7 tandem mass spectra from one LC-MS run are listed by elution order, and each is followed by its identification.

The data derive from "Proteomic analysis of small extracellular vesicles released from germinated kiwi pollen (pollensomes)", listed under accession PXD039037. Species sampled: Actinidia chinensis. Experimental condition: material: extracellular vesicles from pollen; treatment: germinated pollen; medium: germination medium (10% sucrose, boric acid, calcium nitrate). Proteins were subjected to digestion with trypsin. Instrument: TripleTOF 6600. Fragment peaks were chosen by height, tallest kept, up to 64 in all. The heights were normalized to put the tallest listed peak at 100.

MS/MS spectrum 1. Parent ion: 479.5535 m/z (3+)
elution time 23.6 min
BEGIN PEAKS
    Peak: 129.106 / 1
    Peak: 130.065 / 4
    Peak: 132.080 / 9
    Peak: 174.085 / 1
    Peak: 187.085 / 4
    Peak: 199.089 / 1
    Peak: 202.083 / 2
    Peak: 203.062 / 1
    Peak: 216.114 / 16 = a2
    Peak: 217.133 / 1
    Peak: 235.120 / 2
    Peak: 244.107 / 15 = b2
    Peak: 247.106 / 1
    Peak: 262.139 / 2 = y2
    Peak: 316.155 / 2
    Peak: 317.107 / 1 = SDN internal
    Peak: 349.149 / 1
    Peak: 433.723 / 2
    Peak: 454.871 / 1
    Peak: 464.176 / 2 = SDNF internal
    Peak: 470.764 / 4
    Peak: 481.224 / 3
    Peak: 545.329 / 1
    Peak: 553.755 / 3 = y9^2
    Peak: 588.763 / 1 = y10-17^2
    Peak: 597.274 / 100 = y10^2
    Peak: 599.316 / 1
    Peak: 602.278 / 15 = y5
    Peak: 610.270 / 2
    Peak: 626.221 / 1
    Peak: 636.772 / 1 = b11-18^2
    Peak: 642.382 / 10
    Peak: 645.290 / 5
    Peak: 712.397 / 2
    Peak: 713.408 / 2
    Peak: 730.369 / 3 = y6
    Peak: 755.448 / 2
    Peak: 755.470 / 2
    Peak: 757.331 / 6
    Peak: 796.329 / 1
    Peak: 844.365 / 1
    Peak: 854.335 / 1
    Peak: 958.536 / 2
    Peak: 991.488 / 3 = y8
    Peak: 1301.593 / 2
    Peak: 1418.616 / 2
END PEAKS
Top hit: GWSDNFKPENDK (confidence 0.99)
Modified residues: none
Backbone bonds with an ion: 6 of 11
Observed mass: 1435.639 Da
Residues the ladder does not order: G1-W2, N5-F6, P8-N10, D11-K12

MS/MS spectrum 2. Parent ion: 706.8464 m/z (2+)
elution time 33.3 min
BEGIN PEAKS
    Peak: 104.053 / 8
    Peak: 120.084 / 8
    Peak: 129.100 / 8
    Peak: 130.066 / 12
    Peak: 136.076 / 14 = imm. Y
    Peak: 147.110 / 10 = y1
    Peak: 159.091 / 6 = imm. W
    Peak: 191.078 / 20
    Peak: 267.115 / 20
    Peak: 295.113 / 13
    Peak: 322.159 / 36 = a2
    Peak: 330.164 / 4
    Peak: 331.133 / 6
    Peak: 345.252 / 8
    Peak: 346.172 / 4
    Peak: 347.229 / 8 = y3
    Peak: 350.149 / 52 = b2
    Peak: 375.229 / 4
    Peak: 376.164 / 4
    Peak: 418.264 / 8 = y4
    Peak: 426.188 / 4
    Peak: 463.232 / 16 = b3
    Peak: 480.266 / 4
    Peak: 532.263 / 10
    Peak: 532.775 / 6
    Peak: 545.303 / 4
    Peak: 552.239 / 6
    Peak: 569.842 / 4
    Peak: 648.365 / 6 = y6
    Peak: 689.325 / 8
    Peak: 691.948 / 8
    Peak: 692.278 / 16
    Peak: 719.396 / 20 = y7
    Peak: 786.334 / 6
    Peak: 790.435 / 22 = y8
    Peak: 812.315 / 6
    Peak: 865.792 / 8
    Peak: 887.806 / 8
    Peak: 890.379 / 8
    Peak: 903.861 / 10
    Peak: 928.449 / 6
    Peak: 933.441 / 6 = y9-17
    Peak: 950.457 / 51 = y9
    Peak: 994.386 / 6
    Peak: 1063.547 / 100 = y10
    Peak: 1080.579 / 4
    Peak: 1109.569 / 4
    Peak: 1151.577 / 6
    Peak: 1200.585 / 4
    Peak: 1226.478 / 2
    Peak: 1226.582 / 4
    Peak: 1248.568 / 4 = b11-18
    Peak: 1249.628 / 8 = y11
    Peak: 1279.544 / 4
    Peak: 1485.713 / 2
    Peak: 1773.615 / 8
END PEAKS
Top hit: YWLC(cam)AATEASIK (confidence 0.99)
Modified residues: carbamidomethylation on C4
Backbone bonds with an ion: 9 of 11
Observed mass: 1411.678 Da
Residues the ladder does not order: T7-E8, S10-I11

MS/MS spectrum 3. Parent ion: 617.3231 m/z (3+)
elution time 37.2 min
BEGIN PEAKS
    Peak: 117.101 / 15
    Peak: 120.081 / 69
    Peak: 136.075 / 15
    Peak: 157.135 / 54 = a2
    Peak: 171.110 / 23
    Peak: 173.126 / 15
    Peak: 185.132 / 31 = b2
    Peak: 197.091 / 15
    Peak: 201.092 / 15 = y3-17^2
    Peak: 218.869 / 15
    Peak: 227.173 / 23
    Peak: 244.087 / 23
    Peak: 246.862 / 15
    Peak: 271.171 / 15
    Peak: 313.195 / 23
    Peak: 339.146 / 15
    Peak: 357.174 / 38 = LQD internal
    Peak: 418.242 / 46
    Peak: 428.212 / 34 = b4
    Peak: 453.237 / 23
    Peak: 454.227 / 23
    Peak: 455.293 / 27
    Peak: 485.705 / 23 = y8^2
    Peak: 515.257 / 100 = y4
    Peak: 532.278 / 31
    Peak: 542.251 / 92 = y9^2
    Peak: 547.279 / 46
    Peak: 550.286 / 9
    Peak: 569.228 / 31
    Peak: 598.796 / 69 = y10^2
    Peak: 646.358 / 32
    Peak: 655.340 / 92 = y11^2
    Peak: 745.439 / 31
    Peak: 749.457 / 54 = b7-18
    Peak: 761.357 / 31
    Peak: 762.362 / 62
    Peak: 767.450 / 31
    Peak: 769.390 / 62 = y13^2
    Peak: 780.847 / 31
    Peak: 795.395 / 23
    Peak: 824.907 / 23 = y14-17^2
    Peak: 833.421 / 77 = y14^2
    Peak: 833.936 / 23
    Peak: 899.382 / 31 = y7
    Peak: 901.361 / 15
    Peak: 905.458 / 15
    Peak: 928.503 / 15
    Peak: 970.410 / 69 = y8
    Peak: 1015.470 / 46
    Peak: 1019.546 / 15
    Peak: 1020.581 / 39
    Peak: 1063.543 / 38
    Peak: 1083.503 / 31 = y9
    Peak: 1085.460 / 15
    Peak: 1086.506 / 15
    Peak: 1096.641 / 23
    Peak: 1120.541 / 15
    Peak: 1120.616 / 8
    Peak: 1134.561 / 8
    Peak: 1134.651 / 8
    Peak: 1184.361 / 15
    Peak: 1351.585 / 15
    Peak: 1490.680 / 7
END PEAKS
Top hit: ALQDLLILAC(cam)SHPENR (confidence 0.99)
Modified residues: carbamidomethylation on C10
Backbone bonds with an ion: 9 of 15
Observed mass: 1848.947 Da
Residues the ladder does not order: A1-L2, C10-H12, P13-R16

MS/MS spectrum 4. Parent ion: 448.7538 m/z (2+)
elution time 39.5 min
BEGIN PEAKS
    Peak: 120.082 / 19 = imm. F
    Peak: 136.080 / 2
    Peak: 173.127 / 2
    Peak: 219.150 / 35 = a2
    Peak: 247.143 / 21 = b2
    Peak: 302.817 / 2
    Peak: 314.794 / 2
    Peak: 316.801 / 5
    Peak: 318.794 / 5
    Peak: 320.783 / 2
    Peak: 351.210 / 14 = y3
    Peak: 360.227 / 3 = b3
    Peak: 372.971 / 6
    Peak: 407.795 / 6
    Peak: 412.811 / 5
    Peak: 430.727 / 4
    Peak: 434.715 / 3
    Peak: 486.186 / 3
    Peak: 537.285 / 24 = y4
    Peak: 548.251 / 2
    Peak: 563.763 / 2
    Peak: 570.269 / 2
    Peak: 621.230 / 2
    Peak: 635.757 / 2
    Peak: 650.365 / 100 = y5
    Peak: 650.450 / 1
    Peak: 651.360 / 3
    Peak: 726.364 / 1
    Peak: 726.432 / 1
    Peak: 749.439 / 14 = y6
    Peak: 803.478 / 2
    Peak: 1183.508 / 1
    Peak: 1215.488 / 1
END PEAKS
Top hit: FVIWFGK (confidence 0.95)
Modified residues: none
Backbone bonds with an ion: 4 of 6
Observed mass: 895.493 Da
Residues the ladder does not order: F5-K7

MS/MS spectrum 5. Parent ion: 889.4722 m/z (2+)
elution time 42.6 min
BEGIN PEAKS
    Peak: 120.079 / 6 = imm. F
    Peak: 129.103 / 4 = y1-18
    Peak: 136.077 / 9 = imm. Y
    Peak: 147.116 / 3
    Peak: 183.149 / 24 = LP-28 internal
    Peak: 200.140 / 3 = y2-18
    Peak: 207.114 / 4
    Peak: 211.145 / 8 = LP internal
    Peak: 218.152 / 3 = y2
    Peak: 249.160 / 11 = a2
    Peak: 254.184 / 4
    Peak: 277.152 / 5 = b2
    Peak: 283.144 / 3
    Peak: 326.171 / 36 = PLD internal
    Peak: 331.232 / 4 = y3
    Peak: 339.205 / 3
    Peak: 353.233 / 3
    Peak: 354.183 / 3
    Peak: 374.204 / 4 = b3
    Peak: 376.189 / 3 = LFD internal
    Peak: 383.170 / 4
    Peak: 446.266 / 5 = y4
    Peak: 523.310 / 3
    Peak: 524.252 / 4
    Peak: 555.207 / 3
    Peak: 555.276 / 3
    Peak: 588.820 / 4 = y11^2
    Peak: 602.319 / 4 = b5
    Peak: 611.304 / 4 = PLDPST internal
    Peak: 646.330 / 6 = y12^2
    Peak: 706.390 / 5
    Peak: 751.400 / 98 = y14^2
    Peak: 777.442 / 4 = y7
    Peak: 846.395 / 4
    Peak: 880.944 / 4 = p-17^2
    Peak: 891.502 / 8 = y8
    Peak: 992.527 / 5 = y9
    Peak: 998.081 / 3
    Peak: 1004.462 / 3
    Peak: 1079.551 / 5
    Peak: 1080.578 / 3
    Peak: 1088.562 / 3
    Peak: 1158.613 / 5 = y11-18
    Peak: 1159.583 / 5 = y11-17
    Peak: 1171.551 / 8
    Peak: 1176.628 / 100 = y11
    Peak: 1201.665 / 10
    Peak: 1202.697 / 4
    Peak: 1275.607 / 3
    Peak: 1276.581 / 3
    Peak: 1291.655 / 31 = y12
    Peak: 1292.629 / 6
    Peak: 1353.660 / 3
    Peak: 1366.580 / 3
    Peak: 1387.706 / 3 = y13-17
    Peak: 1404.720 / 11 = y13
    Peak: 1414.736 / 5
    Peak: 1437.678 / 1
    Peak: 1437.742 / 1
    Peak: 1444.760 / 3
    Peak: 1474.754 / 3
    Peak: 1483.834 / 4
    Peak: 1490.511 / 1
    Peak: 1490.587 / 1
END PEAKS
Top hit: YLPLDPSTNALFDLAK (confidence 0.99)
Modified residues: none
Backbone bonds with an ion: 10 of 15
Observed mass: 1776.930 Da
Residues the ladder does not order: Y1-L2, P6-S7, A10-F12, A15-K16

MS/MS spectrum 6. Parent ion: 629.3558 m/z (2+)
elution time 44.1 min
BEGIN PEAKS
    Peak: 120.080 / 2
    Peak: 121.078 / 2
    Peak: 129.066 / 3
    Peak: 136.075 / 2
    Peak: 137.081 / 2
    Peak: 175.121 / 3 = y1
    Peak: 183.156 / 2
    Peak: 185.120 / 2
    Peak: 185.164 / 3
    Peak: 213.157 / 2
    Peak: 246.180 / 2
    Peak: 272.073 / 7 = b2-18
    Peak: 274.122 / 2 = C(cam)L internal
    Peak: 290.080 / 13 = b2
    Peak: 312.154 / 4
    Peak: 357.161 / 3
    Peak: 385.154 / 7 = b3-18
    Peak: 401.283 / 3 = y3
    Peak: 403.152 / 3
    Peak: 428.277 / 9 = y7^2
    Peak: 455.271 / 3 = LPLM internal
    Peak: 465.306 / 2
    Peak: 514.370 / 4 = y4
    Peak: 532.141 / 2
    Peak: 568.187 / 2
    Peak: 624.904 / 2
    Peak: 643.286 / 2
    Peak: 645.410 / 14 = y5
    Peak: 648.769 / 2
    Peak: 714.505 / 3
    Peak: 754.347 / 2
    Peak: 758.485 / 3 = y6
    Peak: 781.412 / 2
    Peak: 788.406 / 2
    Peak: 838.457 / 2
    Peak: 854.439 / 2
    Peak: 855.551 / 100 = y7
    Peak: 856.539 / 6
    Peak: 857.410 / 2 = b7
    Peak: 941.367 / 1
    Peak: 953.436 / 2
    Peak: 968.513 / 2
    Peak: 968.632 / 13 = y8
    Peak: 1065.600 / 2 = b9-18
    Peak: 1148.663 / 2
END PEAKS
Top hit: EC(cam)LPLMLILR (confidence 0.99)
Modified residues: carbamidomethylation on C2
Backbone bonds with an ion: 7 of 9
Observed mass: 1256.697 Da
Residues the ladder does not order: E1-C2

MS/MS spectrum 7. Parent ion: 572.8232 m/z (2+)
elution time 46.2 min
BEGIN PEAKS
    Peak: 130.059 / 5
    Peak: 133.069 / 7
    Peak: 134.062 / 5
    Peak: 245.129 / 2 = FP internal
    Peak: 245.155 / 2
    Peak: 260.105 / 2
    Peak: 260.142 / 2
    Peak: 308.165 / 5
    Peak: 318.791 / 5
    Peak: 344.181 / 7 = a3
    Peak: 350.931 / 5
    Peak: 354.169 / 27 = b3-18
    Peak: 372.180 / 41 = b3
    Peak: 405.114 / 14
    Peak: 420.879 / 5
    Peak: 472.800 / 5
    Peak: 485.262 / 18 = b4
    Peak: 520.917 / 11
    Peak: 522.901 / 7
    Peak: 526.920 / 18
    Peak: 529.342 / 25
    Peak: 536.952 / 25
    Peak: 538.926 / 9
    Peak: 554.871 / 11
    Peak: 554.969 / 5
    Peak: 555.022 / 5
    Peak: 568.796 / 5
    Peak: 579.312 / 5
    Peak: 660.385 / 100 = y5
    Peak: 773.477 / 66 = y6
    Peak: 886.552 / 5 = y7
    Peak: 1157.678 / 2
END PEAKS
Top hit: EELLQLFPR (confidence 0.85)
Modified residues: none
Backbone bonds with an ion: 3 of 8
Observed mass: 1143.632 Da
Residues the ladder does not order: Q5-R9